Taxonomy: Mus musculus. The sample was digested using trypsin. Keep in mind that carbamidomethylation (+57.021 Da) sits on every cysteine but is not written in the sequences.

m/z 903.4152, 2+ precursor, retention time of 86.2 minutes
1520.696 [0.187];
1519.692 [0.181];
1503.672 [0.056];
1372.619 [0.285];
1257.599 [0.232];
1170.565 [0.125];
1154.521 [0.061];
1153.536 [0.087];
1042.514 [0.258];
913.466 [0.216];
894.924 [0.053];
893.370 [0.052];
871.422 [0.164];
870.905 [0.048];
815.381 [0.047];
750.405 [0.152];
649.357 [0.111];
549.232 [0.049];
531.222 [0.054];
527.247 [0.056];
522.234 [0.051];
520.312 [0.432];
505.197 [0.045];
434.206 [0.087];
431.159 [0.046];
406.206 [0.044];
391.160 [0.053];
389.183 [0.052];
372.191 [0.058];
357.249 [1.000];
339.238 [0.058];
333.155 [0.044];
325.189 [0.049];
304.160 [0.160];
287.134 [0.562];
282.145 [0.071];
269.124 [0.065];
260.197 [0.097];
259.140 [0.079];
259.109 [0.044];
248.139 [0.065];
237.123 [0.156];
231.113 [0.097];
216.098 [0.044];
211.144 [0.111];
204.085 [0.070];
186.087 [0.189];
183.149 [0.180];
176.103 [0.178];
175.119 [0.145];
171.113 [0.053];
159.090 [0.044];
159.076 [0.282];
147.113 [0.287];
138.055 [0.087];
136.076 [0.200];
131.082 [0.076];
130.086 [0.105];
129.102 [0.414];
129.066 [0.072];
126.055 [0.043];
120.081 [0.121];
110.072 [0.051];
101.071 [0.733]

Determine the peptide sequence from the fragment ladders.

Precursor neutral mass is 1804.816 Da (m/z 903.4152, charge state 2+).

Here is the y series, read from the C-terminus and starting from water plus a proton (19.018):
y1 147.113: +128.095 = K
y2 260.197: +113.084 = L/I
y3 357.249: +97.052 = P
y4 520.312: +163.063 = Y
y5 649.357: +129.045 = E
y6 750.405: +101.048 = T
y7 913.466: +163.061 = Y
y8 1042.514: +129.048 = E
y9 1170.565: +128.051 = Q
y10 1257.599: +87.034 = S
y11 1372.619: +115.020 = D
y12 1519.692: +147.073 = F
Spacing between the final y ion and MH+: 286.13 = an unassigned stretch

b series from the N-terminal end, starting value H+ (1.007):
b2 159.076: +158.069 = tentatively A + S, or G + T, order unknown
b3 287.134: +128.058 = Q
b4 434.206: +147.072 = F
b5 549.232: +115.026 = D
b(n) 893.370: +344.138 = an unassigned stretch

Reading, N- to C-terminus: [158.069]QFDSQEYTEYPLK (unresolved stretches are given as masses). L is written for L/I.

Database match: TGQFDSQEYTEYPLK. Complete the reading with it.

- TG: calculated 158.069, observed 158.069
Calculated mass 1804.816 Da; observed 1804.816 Da.

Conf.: 0.99
Peaks accounted for: 357.25: y3, 101.07: imm. Q, 287.13: b3, 520.31: y4, 129.10: y1-H2O, 147.11: y1, 1372.62: y11, 159.08: b2, 1042.51: y8, 1257.60: y10, 913.47: y7, 136.08: imm. Y, 186.09: internal-GQ, 1520.70: y12 isotope, 1519.69: y12, 183.15: internal-PL-CO, 750.41: y6, 1170.57: y9, 120.08: imm. F, 649.36: y5, 211.14: internal-PL, 130.09: y1-NH3, 260.20: y2, 434.21: b4, 1153.54: y9-NH3, 259.14: a3, 131.08: a2, 269.12: b3-H2O, 339.24: y3-H2O, 531.22: b5-H2O, 391.16: internal-QFD, 893.37: b8, 549.23: b5, 815.38: y13-H2O++, 406.21: a4, 216.10: internal-SQ, 333.16: internal-GQF